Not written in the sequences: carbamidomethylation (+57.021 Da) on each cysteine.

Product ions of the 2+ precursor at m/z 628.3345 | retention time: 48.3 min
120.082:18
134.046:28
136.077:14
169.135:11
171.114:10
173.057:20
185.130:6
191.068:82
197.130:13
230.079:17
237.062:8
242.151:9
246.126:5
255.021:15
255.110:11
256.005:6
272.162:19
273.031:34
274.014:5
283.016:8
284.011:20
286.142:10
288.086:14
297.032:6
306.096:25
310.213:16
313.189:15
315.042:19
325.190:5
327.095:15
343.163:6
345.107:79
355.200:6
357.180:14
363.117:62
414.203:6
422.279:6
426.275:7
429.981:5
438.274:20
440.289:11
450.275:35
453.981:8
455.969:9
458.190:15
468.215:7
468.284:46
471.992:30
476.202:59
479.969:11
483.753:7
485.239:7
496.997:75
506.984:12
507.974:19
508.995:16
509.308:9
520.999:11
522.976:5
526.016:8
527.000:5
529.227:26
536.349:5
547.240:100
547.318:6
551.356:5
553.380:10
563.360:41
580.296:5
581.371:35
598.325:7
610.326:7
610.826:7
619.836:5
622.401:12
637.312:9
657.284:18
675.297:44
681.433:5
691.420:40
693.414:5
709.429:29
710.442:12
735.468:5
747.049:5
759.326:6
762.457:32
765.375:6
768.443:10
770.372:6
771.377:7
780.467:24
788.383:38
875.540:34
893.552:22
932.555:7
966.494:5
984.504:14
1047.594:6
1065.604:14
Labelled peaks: 134.046 -> y1, 169.135 -> internal PV-CO, 171.114 -> b2, 173.057 -> y2-H2O, 185.130 -> internal AL, 191.068 -> y2, 197.130 -> internal PV, 230.079 -> internal GDG, 242.151 -> internal LQ, 272.162 -> b3, 286.142 -> internal LGD, 288.086 -> y3-H2O, 306.096 -> y3, 310.213 -> internal PVL, 313.189 -> internal LQA, 343.163 -> internal LGDG, 345.107 -> y4-H2O, 355.200 -> internal GTPV, 357.180 -> internal ALGD, 363.117 -> y4, 426.275 -> internal LQAL, 438.274 -> internal PVLQ, 440.289 -> a5, 450.275 -> b5-H2O, 458.190 -> y5-H2O, 468.284 -> b5, 476.202 -> y5, 509.308 -> internal PVLQA, 529.227 -> y6-H2O, 547.240 -> y6, 563.360 -> b6-H2O, 581.371 -> b6, 622.401 -> internal PVLQAL, 657.284 -> y7-H2O, 675.297 -> y7, 681.433 -> a7, 691.420 -> b7-H2O, 709.429 -> b7, 762.457 -> b8-H2O, 770.372 -> y8-H2O, 780.467 -> b8, 788.383 -> y8, 875.540 -> b9-H2O, 893.552 -> b9, 932.555 -> b10-H2O, 966.494 -> y10-H2O, 984.504 -> y10, 1047.594 -> b11-H2O, 1065.604 -> b11
Leading candidate: LGTPVLQALGDGD
Assignment confidence: high, 99%
Competing matches: none in contention
Modified residues: none
Theoretical neutral mass: 1254.6456 Da
Matched intensity: 68%
Backbone bonds with an ion: 10 of 12
Protein: Phosphoenolpyruvate carboxykinase [GTP], mitochondrial (PCK2, Q16822)
Protein's organism: Homo sapiens
Observed mass: 1254.654 Da
Order not shown by the fragments: L1-G2, P4-V5

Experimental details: Origin (species): Homo sapiens. Dissociation method: HCD.